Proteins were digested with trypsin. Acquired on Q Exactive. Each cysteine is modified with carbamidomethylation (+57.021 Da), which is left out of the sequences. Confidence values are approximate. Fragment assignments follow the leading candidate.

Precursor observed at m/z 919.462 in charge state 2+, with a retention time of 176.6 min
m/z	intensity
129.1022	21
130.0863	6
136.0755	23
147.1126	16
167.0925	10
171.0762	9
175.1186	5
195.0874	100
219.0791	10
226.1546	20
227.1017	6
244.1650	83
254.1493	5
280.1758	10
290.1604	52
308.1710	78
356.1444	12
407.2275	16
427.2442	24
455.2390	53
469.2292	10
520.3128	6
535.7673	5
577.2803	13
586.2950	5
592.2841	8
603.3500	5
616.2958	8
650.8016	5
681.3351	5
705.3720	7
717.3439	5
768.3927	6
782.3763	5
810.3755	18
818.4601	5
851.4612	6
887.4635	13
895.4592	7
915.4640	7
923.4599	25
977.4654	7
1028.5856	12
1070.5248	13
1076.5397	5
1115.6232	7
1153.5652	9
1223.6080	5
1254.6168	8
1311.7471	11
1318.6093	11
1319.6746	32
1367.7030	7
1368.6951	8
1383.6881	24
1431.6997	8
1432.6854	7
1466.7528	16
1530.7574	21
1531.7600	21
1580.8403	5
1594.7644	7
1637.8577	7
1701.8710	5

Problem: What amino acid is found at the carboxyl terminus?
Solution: Lysine (K)

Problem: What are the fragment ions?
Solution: y1 (147.1126) | y2 (244.1650) | y3 (407.2275) | y4 (520.3128) | y6 (768.3927) | y7 (915.4640) | y11 (1383.6881) | y12 (1530.7574) | b2 (195.0874) | b3 (308.1710) | b4 (455.2390) | b6 (681.3351) | b7 (810.3755) | b8 (923.4599) | b9 (1070.5248) | b9++ (535.7673) | b10++ (586.2950) | b11 (1318.6093) | b12 (1431.6997) | b13 (1594.7644) | y1-H2O (129.1022) | y1-NH3 (130.0863) | y2-H2O (226.1546) | y5-CH4SO (603.3500) | y7-CH4SO (851.4612) | y12-CH4SO (1466.7528) | b3-H2O (290.1604) | b10-H2O (1153.5652) | b10-H2O++ (577.2803) | b11-CH4SO (1254.6168) | b11-H2O++ (650.8016) | b12-CH4SO (1367.7030) | a2 (167.0925) | a3 (280.1758) | a4 (427.2442) | a7 (782.3763) | precursor-CH4SO++ (887.4635) | PE internal (227.1017) | PEE internal (356.1444) | PEEI internal (469.2292) | PEEIF internal (616.2958) | PEEIFT internal (717.3439) | imm Y (136.0755) | b12-CH4SO isotope (1368.6951) | y12 isotope (1531.7600)

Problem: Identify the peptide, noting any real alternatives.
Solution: HGIFPEEIFTM[Oxidation]LYPK (very high, 99%)

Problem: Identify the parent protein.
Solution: ATP synthase subunit b (atp5pb, Q5XJJ3), residues 52 to 66.

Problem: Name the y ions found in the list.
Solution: y1, y2, y3, y4, y6, y7, y11 and y12.

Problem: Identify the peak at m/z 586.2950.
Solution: m/z 586.2950 is identified as b10++, representing the first 10 residues (HGIFPEEIFT), charge 2+.

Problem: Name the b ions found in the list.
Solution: b2, b3, b4, b6, b7, b8, b9, b10, b11, b12 and b13.